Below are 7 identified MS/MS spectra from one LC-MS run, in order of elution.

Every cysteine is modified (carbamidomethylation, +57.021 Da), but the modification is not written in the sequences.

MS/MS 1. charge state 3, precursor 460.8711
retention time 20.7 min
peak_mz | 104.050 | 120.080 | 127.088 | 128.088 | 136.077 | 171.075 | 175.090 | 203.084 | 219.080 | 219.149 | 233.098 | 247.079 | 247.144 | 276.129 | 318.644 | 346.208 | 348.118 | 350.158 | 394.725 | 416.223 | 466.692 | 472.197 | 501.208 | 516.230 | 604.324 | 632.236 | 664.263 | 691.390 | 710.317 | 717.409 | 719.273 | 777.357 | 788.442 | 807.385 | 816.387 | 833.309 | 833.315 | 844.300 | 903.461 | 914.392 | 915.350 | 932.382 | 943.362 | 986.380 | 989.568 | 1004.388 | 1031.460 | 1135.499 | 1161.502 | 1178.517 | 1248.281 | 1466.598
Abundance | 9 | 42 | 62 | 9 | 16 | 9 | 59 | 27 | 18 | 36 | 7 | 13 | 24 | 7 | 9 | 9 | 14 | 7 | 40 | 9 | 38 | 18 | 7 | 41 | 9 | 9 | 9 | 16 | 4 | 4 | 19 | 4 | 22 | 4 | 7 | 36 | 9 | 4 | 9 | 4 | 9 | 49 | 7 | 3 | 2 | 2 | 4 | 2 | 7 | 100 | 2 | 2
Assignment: AMFVVNSCHCR (confidence 99%)
Modifications: only the fixed ones | Explained intensity: 54% | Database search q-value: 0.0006
Assignments:
1178.517  y9
175.090  a2
932.382  y7
120.080  imm. F
516.230  y8++
466.692  y7++
219.149  internal FV-CO
203.084  b2
247.144  internal FV
719.273  y5
915.350  y7-NH3
833.315  y6
632.236  y4
350.158  b3
1161.502  y9-NH3
1031.460  y8

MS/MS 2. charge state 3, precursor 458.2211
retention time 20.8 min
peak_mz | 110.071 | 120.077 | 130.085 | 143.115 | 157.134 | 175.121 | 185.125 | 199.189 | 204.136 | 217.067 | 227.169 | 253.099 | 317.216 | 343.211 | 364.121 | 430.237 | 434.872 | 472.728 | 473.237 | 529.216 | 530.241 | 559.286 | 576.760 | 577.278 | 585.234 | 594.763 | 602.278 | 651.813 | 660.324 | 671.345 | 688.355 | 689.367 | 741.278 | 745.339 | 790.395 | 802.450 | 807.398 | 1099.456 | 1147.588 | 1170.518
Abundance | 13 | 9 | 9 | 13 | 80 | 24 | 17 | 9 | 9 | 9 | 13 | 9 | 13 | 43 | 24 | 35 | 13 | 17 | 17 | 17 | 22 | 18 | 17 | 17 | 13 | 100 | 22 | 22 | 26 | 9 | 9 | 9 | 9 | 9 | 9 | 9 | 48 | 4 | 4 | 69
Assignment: ALEDHFTESPAR (confidence 99%)
Modifications: none | Explained intensity: 62% | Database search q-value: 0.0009
Assignments:
594.763  y10++
157.134  a2
1170.518  y10-H2O
807.398  y7
343.211  y3
430.237  y4
660.324  y6
175.121  y1
530.241  y9++
559.286  y5
185.125  b2
472.728  y8++
110.071  imm. H
120.077  imm. F

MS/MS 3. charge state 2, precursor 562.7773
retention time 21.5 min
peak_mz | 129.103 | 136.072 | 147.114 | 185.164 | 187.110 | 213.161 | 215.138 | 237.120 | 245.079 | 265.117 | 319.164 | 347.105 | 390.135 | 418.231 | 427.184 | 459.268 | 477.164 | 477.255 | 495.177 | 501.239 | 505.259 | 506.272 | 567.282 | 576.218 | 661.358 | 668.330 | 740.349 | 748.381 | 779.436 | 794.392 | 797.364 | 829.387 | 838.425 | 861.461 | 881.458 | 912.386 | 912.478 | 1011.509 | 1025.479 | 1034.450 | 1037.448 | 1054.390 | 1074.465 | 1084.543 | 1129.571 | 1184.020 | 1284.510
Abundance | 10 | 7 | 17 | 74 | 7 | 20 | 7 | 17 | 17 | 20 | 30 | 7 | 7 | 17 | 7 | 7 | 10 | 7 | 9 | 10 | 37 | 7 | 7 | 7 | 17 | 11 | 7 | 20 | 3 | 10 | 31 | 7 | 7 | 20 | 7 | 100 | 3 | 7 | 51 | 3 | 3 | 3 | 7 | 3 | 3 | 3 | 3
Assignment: VLDEYSVGDK (confidence 99%)
Modifications: none | Explained intensity: 62% | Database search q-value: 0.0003
Assignments:
912.386  y8
185.164  a2
1025.479  y9
505.259  y5
797.364  y7
319.164  y3
213.161  b2
147.114  y1
245.079  internal DE
418.231  y4
668.330  y6
129.103  y1-H2O
495.177  internal DEYS
187.110  internal SV

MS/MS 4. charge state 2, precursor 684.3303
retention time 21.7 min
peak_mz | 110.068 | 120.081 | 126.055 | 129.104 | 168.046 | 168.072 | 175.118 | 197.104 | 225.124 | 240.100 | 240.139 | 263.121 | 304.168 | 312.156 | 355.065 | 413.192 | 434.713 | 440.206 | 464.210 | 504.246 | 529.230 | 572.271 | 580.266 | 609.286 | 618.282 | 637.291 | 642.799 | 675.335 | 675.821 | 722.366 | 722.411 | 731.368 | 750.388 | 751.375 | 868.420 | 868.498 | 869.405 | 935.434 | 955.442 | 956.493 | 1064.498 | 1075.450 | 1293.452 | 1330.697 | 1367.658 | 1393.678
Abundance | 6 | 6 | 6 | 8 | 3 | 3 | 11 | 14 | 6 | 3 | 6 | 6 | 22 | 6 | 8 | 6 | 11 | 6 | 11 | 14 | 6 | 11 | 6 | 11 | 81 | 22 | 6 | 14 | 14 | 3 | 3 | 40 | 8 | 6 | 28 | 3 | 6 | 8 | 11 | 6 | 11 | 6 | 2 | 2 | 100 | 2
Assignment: [Gln->pyro-Glu]-QLSTSHLNAEER (confidence 99%)
Modifications: cyclisation to pyroglutamate on the N-terminus | Explained intensity: 68% | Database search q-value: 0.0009
Assignments:
1367.658  precursor
618.282  y5
731.368  y6
868.420  y7
637.291  b6
504.246  y4
675.335  precursor-H2O++
675.821  precursor-NH3++
1064.498  b10
955.442  y8
175.118  y1
434.713  y7++
572.271  y10++
750.388  b7
225.124  b2
312.156  b3

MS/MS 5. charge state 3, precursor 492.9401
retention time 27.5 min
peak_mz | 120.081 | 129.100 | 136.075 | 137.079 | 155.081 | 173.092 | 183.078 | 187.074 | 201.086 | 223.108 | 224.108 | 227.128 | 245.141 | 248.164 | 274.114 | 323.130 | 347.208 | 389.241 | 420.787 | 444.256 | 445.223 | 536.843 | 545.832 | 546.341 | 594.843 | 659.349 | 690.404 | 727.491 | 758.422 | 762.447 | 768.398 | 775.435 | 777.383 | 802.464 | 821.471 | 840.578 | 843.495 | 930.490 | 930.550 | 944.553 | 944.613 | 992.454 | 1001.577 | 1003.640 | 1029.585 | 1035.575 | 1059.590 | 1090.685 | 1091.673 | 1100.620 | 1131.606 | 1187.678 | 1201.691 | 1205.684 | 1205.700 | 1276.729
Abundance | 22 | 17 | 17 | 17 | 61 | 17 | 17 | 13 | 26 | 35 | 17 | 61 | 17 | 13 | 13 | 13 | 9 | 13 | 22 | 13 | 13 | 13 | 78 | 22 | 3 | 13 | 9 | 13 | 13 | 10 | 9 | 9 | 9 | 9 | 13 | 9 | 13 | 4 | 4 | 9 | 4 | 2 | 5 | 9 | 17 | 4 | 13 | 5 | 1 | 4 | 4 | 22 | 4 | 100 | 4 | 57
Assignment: EAADSYIRPLLTK (confidence 99%)
Modifications: none | Explained intensity: 42% | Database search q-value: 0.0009
Assignments:
1205.684  y10
545.832  y9++
1276.729  y11
201.086  b2
420.787  y7++
1187.678  y10-H2O
136.075  imm. Y
173.092  a2
183.078  b2-H2O
248.164  y2
727.491  y6
840.578  y7
1003.640  y8
594.843  y10-NH3++

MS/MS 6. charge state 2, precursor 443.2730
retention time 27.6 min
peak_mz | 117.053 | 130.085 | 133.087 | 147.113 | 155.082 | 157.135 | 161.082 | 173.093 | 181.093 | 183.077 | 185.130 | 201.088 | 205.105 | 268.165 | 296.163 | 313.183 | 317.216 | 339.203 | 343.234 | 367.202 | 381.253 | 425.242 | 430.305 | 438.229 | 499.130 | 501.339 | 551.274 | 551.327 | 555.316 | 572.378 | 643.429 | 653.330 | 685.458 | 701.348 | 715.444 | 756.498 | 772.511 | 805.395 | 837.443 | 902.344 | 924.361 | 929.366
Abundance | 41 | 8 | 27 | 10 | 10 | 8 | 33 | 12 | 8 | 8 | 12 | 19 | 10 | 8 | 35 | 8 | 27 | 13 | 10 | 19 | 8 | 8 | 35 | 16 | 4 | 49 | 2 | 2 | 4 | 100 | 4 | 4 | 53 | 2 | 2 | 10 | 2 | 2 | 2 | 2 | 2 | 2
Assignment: EALAALGLK (confidence 99%)
Modifications: none | Explained intensity: 68% | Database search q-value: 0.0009
Assignments:
572.378  y6
685.458  y7
501.339  y5
296.163  b3-H2O
430.305  y4
317.216  y3
367.202  b4-H2O
201.088  b2
438.229  b5-H2O
173.093  a2
185.130  internal AL
147.113  y1
343.234  y7++
756.498  y8
130.085  y1-NH3
157.135  internal AL-CO
183.077  b2-H2O
551.327  b6-H2O

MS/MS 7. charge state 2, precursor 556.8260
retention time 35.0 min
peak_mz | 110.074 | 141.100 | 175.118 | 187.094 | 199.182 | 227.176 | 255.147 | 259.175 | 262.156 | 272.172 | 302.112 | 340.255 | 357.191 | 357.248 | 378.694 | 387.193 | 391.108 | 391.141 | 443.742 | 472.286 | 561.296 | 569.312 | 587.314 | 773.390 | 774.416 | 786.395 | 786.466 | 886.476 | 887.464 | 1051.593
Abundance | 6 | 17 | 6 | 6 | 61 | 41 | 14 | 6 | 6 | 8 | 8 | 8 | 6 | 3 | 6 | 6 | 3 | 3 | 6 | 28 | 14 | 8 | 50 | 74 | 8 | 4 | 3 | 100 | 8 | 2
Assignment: LILWDSLPR (confidence 99%)
Modifications: none | Explained intensity: 78% | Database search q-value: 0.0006
Assignments:
886.476  y7
773.390  y6
199.182  a2
587.314  y5
227.176  b2
472.286  y4
255.147  y2-NH3
272.172  y2
302.112  internal WD
340.255  b3
175.118  y1
443.742  y7++

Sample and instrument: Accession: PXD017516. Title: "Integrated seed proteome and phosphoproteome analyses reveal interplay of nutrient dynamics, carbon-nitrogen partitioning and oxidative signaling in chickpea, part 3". The analysed material came from Cicer arietinum. Phenol extraction with methanolic ammonium acetate precipitation, TFE-based in-solution trypsin digestion, TiO2 phosphopeptide enrichment; LC-MS/MS on TripleTOF 6600. The peptides come from proteins digested with trypsin. Instrument of acquisition: TripleTOF 6600.